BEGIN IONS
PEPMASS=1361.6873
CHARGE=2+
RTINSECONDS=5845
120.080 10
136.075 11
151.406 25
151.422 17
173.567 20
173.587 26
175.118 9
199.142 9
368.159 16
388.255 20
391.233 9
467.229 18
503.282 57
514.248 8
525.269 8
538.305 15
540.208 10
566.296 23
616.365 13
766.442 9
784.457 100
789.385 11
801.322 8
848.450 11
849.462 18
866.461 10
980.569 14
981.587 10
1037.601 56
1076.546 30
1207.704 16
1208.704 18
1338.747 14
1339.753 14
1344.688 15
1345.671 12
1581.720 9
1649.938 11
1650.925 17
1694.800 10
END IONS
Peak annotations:
388.26,y(4)
503.28,y(5)
616.37,y(6)
784.46,y(8)
980.57,y(10)
1037.60,y(11)
1207.70,y(13)
1338.75,y(14)
1649.94,y(17)
199.14,b(2)
566.30,b(5)
538.31,a(5)
368.16,int(GYF)
467.23,int(VGYF)
525.27,int(PAIN(deam)GA)
120.08,F immonium
136.08,Y immonium
1208.70,y(13) iso1
1339.75,y(14) iso1
Likeliest peptide: VVGYFVSGC(mmts)DPTIMGIGPVPAIN(deam)GALK [good, 90%]
Modifications: methylthio (MMTS) blocking on C9 and deamidation on N23
Intensity explained: 60%
Source protein: 3-ketoacyl-CoA thiolase, mitochondrial (Acaa2, Q8BWT1)
Measured neutral mass: 2721.360 Da

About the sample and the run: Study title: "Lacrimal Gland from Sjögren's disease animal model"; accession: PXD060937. Organism(s): Mus musculus. Recorded for this sample: material: lacrimal gland; strain: NOR/LtJ (NOD-derived); health: Sjögren's disease model (dry eye); time: 38 weeks of age; extract: urea lysate, S-Trap tryptic digest. Peptides were generated by digestion with trypsin. The peptide ions were fragmented by HCD; the mass spectrometer was Orbitrap Fusion ETD.